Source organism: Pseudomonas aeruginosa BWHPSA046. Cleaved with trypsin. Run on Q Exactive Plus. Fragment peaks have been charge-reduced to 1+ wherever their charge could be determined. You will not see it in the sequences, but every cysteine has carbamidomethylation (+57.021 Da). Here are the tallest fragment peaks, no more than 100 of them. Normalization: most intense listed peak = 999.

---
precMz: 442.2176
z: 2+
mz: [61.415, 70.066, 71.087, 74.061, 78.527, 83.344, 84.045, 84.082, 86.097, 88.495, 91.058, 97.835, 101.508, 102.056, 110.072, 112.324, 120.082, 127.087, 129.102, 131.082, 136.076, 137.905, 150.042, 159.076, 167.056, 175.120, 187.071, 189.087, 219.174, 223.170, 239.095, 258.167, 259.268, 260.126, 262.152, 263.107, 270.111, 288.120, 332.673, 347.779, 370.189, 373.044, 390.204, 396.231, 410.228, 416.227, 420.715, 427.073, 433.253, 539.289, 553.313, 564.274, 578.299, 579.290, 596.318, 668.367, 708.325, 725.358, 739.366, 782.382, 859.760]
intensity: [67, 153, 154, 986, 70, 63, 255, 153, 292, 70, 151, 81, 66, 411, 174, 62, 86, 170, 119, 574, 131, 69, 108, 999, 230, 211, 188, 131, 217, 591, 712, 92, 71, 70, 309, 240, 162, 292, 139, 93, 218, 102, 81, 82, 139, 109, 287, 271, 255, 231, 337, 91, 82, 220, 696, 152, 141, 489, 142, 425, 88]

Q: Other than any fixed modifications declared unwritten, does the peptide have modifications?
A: Yes; carbamylation on K5.

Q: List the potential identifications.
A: TGEYK(+43.01)SR (0.90)

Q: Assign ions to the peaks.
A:
175.12 → y1
262.15 → y2
433.25 → y3
596.32 → y4
725.36 → y5
782.38 → y6
159.08 → b2
288.12 → b3
416.23 → y3-NH3
579.29 → y4-NH3
270.11 → b3-H2O
74.06 → a1
131.08 → a2
260.13 → a3
187.07 → int GE
84.05 → imm E-H2O
102.06 → imm E
136.08 → imm Y

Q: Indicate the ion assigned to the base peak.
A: The peak at m/z 159.076 is the ion b2, which here means the first 2 residues (TG), charge 1+.

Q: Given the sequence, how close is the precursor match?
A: Calculated m/z: 442.2170; error: +1.2 ppm.

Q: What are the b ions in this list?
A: b2 and b3.